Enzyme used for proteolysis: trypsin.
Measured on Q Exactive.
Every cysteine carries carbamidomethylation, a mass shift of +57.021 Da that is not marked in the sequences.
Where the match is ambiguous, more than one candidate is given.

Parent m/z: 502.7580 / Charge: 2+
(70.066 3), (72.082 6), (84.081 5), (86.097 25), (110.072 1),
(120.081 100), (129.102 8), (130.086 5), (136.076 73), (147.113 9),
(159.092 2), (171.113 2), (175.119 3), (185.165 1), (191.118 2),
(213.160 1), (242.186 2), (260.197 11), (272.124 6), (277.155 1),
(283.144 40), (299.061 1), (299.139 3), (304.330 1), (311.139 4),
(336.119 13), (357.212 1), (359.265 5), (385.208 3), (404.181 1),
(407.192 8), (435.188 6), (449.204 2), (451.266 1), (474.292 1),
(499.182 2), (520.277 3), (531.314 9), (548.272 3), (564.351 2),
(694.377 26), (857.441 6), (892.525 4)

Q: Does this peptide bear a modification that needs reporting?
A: No modification to report.

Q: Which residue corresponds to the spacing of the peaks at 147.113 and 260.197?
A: Spacing 113.084 -> leucine or isoleucine (L/I), residue mass 113.084.

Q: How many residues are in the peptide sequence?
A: Length: 8 residues.

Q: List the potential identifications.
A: FYYGDVLK, confident, 99%

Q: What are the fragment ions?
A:
- imm(F), 120.081
- imm(Y), 136.076
- a2, 283.144
- y6, 694.377
- imm(L/I), 86.097
- internal YGD, 336.119
- y2, 260.197
- y1, 147.113
- y5, 531.314
- y1-18, 129.102
- imm(V), 72.082
- internal YGDV, 435.188
- y7, 857.441
- internal GDV, 272.124
- imm(K-17), 84.081
- y3, 359.265
- y1-17, 130.086
- b2, 311.139
- internal GDVL, 385.208
- internal YYGD, 499.182
- y2-18, 242.186
- y4, 474.292
- internal VL-28, 185.165
- internal VL, 213.160

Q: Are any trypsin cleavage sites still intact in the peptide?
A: Missed cleavages: none.